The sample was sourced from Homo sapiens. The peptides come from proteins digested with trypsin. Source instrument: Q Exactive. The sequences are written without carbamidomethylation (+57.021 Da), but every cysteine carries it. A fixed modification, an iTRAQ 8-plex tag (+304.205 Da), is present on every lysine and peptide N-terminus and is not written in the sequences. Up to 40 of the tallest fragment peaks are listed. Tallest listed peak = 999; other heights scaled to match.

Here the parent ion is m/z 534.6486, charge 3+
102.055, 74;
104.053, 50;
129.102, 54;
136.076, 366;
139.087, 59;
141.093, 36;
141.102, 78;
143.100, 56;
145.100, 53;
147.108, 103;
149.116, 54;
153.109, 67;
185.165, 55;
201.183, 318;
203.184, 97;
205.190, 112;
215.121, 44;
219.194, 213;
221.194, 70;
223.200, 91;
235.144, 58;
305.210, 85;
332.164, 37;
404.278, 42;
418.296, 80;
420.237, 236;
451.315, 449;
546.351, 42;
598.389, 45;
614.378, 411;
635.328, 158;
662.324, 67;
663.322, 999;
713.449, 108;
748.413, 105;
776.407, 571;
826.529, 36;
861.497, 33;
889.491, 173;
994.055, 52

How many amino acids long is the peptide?
The peptide is 8 residues long.

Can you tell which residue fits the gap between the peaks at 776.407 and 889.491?
Difference 113.084, in line with leucine or isoleucine (L/I) (residue mass 113.084).

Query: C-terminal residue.
Lysine, written K.

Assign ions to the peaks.
immonium E = 102.055 | immonium Y = 136.076 | whole tag = 305.210 | b_1 = 420.237 | y_1 = 451.315 | y_2 = 614.378 | a_3 = 635.328 | b_3 = 663.322 | y_3 = 713.449 | a_4 = 748.413 | b_4 = 776.407 | y_4 = 826.529 | a_5 = 861.497 | b_5 = 889.491

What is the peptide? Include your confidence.
DNELLVYK
Posterior probability: 0.99